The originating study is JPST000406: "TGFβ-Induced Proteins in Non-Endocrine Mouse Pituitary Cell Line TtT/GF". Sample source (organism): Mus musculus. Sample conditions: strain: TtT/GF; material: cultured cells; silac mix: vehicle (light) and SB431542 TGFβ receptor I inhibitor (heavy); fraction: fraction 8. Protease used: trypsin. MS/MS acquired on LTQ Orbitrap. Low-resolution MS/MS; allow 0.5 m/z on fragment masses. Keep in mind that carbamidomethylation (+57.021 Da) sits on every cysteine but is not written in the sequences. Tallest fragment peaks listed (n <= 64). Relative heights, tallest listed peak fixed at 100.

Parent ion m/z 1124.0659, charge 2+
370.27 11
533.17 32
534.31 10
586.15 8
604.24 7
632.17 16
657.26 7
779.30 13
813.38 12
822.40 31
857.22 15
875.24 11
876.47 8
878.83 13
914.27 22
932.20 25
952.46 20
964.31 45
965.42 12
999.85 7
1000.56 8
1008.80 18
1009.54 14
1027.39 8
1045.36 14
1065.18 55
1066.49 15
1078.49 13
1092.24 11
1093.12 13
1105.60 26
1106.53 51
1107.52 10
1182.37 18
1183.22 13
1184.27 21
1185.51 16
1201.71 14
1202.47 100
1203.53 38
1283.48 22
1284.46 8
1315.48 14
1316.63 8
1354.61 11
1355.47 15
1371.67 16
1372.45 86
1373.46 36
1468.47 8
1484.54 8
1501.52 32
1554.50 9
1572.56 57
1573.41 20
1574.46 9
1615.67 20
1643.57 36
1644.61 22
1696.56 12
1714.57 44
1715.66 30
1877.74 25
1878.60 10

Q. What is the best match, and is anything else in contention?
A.
1. TELFIAAEGIHTGQFVYCGK(+6.02) (confident, 99%)

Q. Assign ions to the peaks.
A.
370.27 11 ?
533.17 32 y4
534.31 10 y4 iso1
586.15 8 b5-H2O
604.24 7 b5
632.17 16 y5
657.26 7 b6-H2O
779.30 13 y6
813.38 12 y15-H2O 2+
822.40 31 y15 2+
857.22 15 b8-H2O
875.24 11 b8
876.47 8 ?
878.83 13 y16 2+
914.27 22 b9-H2O
932.20 25 b9
952.46 20 y17 2+
964.31 45 y8
965.42 12 y8 iso1
999.85 7 y18-H2O 2+
1000.56 8 ?
1008.80 18 y18 2+
1009.54 14 ?
1027.39 8 b10-H2O
1045.36 14 b10
1065.18 55 y9
1066.49 15 ?
1078.49 13 ?
1092.24 11 ?
1093.12 13 ?
1105.60 26 ?
1106.53 51 ?
1107.52 10 ?
1182.37 18 b11
1183.22 13 b11 iso1
1184.27 21 ?
1185.51 16 ?
1201.71 14 ?
1202.47 100 y10
1203.53 38 y10 iso1
1283.48 22 b12
1284.46 8 b12 iso1
1315.48 14 y11
1316.63 8 y11 iso1
1354.61 11 ?
1355.47 15 y12-NH3
1371.67 16 ?
1372.45 86 y12
1373.46 36 y12 iso1
1468.47 8 b14
1484.54 8 y13-NH3
1501.52 32 y13
1554.50 9 y14-H2O
1572.56 57 y14
1573.41 20 y14 iso1
1574.46 9 ?
1615.67 20 b15
1643.57 36 y15
1644.61 22 y15 iso1
1696.56 12 ?
1714.57 44 b16
1715.66 30 b16 iso1
1877.74 25 b17
1878.60 10 b17 iso1

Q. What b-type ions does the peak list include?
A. b5, b8, b9, b10, b11, b12, b14, b15, b16 and b17.

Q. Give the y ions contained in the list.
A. y4, y5, y6, y8, y9, y10, y11, y12, y13, y14, y15, y16, y17 and y18.